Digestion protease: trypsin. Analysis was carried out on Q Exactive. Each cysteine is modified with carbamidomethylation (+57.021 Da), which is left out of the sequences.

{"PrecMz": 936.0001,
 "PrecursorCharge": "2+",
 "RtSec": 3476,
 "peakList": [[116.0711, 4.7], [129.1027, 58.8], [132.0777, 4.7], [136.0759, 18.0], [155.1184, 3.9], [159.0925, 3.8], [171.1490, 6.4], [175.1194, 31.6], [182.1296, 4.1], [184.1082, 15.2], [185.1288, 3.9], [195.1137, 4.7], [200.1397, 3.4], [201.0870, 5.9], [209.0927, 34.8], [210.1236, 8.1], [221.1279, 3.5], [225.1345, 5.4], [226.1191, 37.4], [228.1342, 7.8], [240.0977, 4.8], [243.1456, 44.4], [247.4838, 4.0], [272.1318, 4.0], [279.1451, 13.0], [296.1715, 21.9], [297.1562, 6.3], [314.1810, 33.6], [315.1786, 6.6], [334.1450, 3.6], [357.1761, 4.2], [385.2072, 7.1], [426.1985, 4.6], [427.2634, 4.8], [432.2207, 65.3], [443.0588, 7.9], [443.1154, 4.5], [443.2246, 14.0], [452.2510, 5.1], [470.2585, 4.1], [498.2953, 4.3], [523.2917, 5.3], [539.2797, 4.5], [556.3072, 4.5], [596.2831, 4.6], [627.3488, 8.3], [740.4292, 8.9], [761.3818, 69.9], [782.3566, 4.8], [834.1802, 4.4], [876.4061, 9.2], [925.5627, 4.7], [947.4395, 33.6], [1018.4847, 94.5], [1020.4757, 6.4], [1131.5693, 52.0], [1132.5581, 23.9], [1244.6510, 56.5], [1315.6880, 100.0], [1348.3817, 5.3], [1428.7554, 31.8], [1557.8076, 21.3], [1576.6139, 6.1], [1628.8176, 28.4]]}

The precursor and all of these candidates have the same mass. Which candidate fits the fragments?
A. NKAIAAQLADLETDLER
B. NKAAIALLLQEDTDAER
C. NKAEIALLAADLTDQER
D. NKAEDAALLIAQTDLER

C, that is, NKAEIALLAADLTDQER.

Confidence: 99%
Marked peaks: 175.1194: y1; 185.1288: internal IA; 200.1397: internal KA; 201.0870: internal AE; 225.1345: b2-18; 226.1191: b2-17; 243.1456: b2; 296.1715: b3-18; 297.1562: b3-17; 314.1810: b3; 385.2072: internal AEIA; 426.1985: b4-17; 427.2634: b8^2; 432.2207: y3; 443.2246: b4; 498.2953: b10^2; 539.2797: b5-17; 556.3072: b5; 627.3488: b6; 740.4292: b7; 761.3818: y6; 876.4061: y7; 947.4395: y8; 1018.4847: y9; 1131.5693: y10; 1244.6510: y11; 1315.6880: y12; 1428.7554: y13; 1557.8076: y14; 1628.8176: y15